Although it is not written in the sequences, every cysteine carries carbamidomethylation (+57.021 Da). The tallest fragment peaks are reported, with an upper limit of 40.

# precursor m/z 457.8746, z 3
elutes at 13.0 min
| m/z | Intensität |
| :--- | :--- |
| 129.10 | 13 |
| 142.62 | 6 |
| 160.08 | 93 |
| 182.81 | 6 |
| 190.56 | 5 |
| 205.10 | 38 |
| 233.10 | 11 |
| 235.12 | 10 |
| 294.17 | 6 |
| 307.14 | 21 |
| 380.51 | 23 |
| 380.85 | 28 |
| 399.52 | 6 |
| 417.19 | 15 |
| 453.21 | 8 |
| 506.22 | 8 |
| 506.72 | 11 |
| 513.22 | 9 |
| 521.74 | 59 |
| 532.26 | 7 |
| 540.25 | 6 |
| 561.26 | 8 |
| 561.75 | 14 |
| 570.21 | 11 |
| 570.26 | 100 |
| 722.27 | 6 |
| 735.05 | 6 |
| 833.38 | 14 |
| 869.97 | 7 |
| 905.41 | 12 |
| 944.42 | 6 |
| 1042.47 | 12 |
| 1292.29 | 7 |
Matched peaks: y1-H2O at 129.10, a2 at 205.10, b2 at 233.10, internal-PH at 235.12, internal-HR at 294.17, y2 at 307.14, y9+++ at 380.51, y9+++ 13C at 380.85, y3-H2O at 417.19, y7++ at 453.21, y8-NH3++ at 513.22, y8++ at 521.74, y4 at 532.26, y9-NH3++ at 561.75, y9++ at 570.26, y7 at 905.41, y8 at 1042.47
Best match: MTPHRCGPQCK
Confidence: 0.99
Elemental formula: C54H90N20O16S3
Calculated mass: 1370.6006 Da
Mass error: +1.0 ppm
Bond coverage: 5 of 10
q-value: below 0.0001
Source protein: Uncharacterized protein LOC113502290 isoform X1 (LOC113502290, A0A7E5WHH4)
Protein positions: 1759-1769
Precursor neutral mass: 1370.602 Da
Residues the ladder does not order: M1-T2, R5-G7, P8-Q9, C10-K11

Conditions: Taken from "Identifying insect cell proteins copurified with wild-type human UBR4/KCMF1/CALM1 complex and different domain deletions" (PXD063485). The sample derives from Trichoplusia ni. Experimental condition: strain: High Five cells; material: purified recombinant human UBR4/KCMF1/CALM1 complex with copurified insect proteins; extract: HisTrap affinity and size-exclusion purification. Proteins were cut into peptides with trypsin. Measured on Orbitrap Exploris 480 (HCD).